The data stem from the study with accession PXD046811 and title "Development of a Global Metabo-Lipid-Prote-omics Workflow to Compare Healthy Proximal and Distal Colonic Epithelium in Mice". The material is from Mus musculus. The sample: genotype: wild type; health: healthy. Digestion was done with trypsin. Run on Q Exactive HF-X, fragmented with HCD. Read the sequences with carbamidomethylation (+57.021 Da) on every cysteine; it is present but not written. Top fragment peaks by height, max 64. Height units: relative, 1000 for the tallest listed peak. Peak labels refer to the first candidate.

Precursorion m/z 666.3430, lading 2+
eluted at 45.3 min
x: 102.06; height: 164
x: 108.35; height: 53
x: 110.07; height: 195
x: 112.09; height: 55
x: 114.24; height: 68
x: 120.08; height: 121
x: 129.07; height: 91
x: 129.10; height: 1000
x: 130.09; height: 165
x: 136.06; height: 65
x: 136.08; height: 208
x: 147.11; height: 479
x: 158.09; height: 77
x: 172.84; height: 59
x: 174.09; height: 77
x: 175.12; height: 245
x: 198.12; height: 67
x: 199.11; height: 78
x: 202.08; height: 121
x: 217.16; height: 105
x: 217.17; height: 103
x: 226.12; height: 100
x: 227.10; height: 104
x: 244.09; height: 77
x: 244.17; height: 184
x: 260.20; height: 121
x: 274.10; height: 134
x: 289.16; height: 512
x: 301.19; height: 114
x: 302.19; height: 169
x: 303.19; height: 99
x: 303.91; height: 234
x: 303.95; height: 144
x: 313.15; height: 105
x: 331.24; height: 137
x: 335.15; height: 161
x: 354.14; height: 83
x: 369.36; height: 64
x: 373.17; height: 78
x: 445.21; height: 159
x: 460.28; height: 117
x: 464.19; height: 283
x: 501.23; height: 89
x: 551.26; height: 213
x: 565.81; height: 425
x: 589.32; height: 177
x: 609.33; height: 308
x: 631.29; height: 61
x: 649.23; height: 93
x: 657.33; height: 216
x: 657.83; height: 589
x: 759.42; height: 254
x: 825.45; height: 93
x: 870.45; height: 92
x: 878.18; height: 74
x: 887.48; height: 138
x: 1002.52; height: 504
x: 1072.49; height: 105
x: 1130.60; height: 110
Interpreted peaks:
y1: 147.11
y2: 260.20
y3: 331.24
y4: 460.28
y5: 589.32
y7: 759.42
y8: 887.48
y9: 1002.52
y10: 1130.60
y10 2+: 565.81
y11 2+: 609.33
b2: 202.08
b4: 445.21
b9 2+: 501.23
b10: 1072.49
y1-H2O: 129.10
y1-NH3: 130.09
y8-NH3: 870.45
b3-NH3: 313.15
a2: 174.09
precursor-H2O 2+: 657.33
precursor-NH3 2+: 657.83
int. N[Deamidated]Q: 244.09
E immonium: 102.06
Possible peptides:
1. NSKN[Deamidated]QGIEEALK [99%]
Mods: deamidation on N4
Chemical formula: C55H94N16O22
Theoretical neutral mass: 1330.6729 Da
Cleavages seen: 10 of 11
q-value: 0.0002
Protein: Vinculin (Vcl, Q64727)
Species: Mus musculus
Measured neutral mass: 1330.671 Da
Order taken from the database: G6-I7